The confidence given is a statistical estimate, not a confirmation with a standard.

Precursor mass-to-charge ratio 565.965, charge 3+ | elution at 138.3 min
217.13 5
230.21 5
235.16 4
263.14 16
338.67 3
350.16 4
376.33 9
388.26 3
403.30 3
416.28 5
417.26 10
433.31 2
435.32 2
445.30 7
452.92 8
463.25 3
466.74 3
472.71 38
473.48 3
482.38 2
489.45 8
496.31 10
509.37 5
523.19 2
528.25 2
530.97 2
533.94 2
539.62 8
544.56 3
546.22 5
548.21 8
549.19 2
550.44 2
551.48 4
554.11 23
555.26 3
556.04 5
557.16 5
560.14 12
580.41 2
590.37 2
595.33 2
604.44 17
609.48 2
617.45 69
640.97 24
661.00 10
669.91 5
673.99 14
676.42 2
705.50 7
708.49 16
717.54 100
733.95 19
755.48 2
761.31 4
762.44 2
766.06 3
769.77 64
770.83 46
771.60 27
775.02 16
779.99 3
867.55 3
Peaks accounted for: 376.33 y1 | 676.42 y3 | 509.37 y6 2+ | 617.45 y8 2+ | 673.99 y9 2+ | 717.54 y10 2+ | 775.02 y11 2+ | 263.14 b2 | 350.16 b3 | 463.25 b4 | 661.00 b11 2+ | 708.49 y10-H2O 2+ | 445.30 b4-H2O | 235.16 a2 | 560.14 p-H2O 3+
Rank 1: FDSLTDLVEHYK[+229.1629], probability 99%
Molecular formula: C75[13C]4H119N16[15N]O24
Calculated monoisotopic mass: 1694.8718 Da
Explained intensity: 41%
Bonds covered: 7 of 11
Taxon: Homo sapiens
Neutral mass: 1694.873 Da
Order taken from the database: T5-D6, L7-E9, H10-Y11

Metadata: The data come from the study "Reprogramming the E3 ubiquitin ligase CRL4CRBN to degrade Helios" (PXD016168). Sample species: Homo sapiens. Enzyme used for proteolysis: trypsin. The instrument in this experiment was Orbitrap Fusion Lumos; ions were fragmented by CID. The fragment scans are low resolution (about ±0.5 m/z).